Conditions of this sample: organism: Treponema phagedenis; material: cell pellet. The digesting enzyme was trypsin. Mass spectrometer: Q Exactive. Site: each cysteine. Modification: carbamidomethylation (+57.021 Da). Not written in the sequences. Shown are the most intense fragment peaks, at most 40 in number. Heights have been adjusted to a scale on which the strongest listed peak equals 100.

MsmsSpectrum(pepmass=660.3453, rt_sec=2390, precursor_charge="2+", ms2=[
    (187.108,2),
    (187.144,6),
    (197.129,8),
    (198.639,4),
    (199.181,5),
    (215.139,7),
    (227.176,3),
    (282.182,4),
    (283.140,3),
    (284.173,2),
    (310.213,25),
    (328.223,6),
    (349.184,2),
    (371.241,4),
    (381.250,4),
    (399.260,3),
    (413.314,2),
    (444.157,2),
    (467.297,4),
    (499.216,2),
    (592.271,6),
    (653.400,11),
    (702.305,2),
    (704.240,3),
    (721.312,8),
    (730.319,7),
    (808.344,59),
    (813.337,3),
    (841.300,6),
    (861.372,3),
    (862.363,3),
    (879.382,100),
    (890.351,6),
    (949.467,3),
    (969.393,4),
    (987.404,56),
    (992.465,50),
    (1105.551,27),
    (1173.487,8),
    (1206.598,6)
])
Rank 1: LTLLASENESSR (prob. 0.99)
PTMs: none
Theoretical neutral mass: 1318.6729 Da
Matched intensity: 70%
Cleavages seen: 8 of 11
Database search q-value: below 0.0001
From protein: Uncharacterized protein (FUT82_04485, A0A0B7GW31)
Protein positions: 515-526
Observed mass: 1318.676 Da
Residues the ladder does not order: N8-E9, S10-R12
Fragment ions:
y8	879.382
y7	808.344
y9	992.465
y10	1105.551
b3-H2O	310.213
y6	721.312
b2-H2O	197.129
b2	215.139
b3	328.223
y5	592.271
a2	187.144
y11	1206.598
LL-CO internal	199.181
y8-H2O	861.372
LL internal	227.176
y8-NH3	862.363
TLLA internal	399.260
y3	349.184